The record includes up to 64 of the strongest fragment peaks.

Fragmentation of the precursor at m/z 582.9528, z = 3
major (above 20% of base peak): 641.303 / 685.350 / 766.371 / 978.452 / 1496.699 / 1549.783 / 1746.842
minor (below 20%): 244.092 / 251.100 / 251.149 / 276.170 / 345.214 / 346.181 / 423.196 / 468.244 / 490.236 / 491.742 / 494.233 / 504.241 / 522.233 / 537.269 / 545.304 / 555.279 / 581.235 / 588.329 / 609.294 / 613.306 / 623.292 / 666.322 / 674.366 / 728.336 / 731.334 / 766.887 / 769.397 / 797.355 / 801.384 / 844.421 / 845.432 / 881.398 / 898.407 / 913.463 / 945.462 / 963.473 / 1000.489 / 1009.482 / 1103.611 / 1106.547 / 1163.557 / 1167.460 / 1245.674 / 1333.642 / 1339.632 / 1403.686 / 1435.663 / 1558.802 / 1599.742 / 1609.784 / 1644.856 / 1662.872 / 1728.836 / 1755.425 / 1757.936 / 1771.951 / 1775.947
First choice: HLGDAFKPDPNSSSFK
Match confidence: 99%
Chemical formula: C78H115N21O25; Monoisotopic mass: 1745.8373 Da; Bond coverage: 10 of 15; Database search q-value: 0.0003; Protein match: TNF receptor-associated factor 3 (Traf3, Q60803); Protein positions: 506-521; Observed mass: 1745.837 Da
Annotation: 244.092 int(GDA), 251.149 b2, 276.170 y2-H2O, 423.196 b4, 468.244 y4, 494.233 b5, 537.269 y5-H2O, 555.279 y5, 613.306 a6, 623.292 b6-H2O, 641.303 b6, 766.371 y7, 769.397 b7, 881.398 y8, 963.473 b9-H2O, 978.452 y9, 1106.547 y10, 1435.663 b14-H2O, 1496.699 y14, 1609.784 y15, 1746.842 parent

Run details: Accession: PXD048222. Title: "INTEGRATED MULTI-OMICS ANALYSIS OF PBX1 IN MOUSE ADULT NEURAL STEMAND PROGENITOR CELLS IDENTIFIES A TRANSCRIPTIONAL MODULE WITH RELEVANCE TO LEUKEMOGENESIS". Source species: Mus musculus. Protein cleavage by trypsin. Measured on timsTOF Pro 2. The software merged each recognised isotope cluster into one peak at charge 1.